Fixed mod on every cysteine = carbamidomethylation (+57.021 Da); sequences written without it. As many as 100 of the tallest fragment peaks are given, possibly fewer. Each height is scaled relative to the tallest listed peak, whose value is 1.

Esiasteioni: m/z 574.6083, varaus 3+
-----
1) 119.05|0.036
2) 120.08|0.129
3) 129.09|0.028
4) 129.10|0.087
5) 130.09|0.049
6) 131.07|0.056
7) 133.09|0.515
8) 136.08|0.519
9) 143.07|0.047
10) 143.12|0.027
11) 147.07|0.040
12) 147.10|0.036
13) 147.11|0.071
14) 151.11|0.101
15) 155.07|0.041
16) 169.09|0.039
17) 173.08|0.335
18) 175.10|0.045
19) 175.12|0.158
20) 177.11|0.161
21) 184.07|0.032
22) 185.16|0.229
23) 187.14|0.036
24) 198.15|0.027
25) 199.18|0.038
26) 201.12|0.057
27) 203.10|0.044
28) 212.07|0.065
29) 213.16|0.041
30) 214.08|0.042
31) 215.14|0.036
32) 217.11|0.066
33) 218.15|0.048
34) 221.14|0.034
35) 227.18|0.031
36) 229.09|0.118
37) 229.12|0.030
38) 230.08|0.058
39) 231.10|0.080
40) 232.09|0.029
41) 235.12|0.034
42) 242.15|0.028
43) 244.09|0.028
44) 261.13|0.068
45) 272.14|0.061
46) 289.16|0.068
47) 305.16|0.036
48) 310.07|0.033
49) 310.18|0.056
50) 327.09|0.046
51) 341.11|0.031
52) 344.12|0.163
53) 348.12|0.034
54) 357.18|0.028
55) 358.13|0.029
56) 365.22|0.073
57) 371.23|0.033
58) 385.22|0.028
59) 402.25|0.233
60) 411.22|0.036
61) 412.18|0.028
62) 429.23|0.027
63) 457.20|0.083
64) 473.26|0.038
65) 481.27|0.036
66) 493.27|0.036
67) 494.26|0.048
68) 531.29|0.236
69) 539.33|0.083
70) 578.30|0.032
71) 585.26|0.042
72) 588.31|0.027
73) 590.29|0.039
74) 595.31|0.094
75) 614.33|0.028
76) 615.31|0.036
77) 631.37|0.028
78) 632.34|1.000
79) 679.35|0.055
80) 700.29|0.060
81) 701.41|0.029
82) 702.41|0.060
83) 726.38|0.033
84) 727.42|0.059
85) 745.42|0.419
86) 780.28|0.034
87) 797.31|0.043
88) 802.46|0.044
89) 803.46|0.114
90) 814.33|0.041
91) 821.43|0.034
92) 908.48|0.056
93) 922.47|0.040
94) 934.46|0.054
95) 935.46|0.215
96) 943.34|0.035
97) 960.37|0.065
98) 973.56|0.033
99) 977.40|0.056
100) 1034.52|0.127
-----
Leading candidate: NNDLQDNYLTELNR
Match confidence: 99%
Molecular formula: C71H112N22O28
Monoisotopic mass: 1720.8016 Da
Mass error: +0.8 ppm
Backbone bonds with an ion: 12 of 13
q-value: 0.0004
From protein: Leucine zipper protein 1 (Luzp1, Q8R4U7)
Residues: 320-333
Organism: Mus musculus
Precursor neutral mass: 1720.803 Da
Stretches of unproven order: none
Explained peaks:
* 136.08 = immonium Y
* 175.12 = y1
* 187.14 = internal-LT-CO
* 201.12 = internal-DL-CO
* 203.10 = internal-TE-CO
* 212.07 = b2-NH3
* 215.14 = internal-LT
* 229.09 = b2
* 229.12 = internal-DL
* 230.08 = internal-ND
* 231.10 = internal-TE
* 242.15 = internal-LQ
* 244.09 = internal-QD
* 272.14 = y2-NH3
* 289.16 = y2
* 327.09 = b3-NH3
* 344.12 = b3
* 357.18 = internal-DLQ
* 358.13 = internal-QDN
* 385.22 = y3-NH3
* 402.25 = y3
* 457.20 = b4
* 531.29 = y4
* 585.26 = b5
* 614.33 = y5-H2O
* 615.31 = y5-NH3
* 632.34 = y5
* 700.29 = b6
* 727.42 = y6-H2O
* 745.42 = y6
* 797.31 = b7-NH3
* 814.33 = b7
* 908.48 = y7
* 960.37 = b8-NH3
* 977.40 = b8

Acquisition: Species in the dataset: Homo sapiens and Mus musculus. The sample: strain: C2 myotubes; material: myotube lysate pull-down eluate (gel band). The sample was digested using trypsin. Measured on Q Exactive. Where isotope peaks gave a fragment's charge, it was converted to its singly charged m/z.